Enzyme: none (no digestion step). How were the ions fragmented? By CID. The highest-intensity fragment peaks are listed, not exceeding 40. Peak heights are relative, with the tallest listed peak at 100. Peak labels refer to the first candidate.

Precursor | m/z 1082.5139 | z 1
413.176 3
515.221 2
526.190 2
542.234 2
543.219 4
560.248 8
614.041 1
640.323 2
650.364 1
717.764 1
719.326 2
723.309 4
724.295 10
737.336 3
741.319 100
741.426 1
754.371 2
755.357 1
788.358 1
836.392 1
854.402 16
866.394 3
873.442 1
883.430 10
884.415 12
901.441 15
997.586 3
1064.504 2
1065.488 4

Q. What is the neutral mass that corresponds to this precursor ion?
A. 1081.507 Da = 1 × (m/z − 1.00728).

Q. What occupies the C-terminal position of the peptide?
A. Y, that is, tyrosine.

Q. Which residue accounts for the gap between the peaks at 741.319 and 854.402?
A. Peak-to-peak difference 113.083; matches leucine or isoleucine (L/I), residue mass 113.084.

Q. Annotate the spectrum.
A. [(741.319, "y6"), (854.402, "y7 +I"), (640.323, "b6"), (754.371, "b7 +N"), (901.441, "b8 +F"), (723.309, "y6-18"), (724.295, "y6-17"), (836.392, "y7-18"), (883.430, "b8-18"), (884.415, "b8-17"), (873.442, "a8"), (1064.504, "precursor-18"), (1065.488, "precursor-17"), (413.176, "int PNSN"), (560.248, "int PNSNF")]

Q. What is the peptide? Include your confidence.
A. EVIPNSNFY 0.99

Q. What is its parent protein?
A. Structural maintenance of chromosomes protein 4 (SMC4, Q9NTJ3), residues 176 to 184.

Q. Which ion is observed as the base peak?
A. The peak at m/z 741.319 belongs to y6, i.e. the last 6 residues (PNSNFY), charge 1+.

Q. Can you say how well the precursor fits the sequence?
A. theoretical_mz=1082.5153; error=-1.3 ppm.